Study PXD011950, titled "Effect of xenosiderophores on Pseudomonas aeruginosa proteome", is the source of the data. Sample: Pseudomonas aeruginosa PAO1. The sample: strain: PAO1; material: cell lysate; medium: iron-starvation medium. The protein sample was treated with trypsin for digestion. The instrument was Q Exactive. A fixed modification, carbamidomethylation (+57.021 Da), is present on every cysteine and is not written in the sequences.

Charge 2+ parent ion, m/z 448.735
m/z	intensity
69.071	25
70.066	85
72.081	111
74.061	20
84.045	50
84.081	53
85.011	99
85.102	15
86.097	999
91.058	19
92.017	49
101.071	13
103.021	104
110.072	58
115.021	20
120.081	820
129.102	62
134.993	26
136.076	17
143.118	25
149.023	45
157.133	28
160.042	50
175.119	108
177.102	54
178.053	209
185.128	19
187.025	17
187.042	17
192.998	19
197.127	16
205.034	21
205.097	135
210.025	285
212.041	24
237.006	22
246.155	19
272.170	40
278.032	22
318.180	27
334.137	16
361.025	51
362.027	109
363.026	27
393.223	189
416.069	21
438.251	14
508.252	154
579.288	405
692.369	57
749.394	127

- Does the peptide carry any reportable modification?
  Nope.

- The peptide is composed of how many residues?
  A total of 8 residues.

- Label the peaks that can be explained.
  86.097 immonium L/I | 120.081 immonium F | 157.133 internal IA-CO | 175.119 y(1) | 177.102 a(2) | 185.128 internal IA | 205.097 b(2) | 246.155 y(2) | 318.180 b(3) | 334.137 internal ADF | 393.223 y(3) | 508.252 y(4) | 579.288 y(5) | 692.369 y(6) | 749.394 y(7)

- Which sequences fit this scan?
  1. FGIADFAR - 99%

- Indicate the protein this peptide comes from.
  AsmA domain-containing protein (PA5146, Q9HU38), residues 382 to 389.

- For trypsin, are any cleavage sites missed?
  Zero.

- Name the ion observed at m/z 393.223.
  At m/z 393.223: y(3), corresponding to the last 3 residues (FAR), charge 1+.

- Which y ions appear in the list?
  y1, y2, y3, y4, y5, y6 and y7.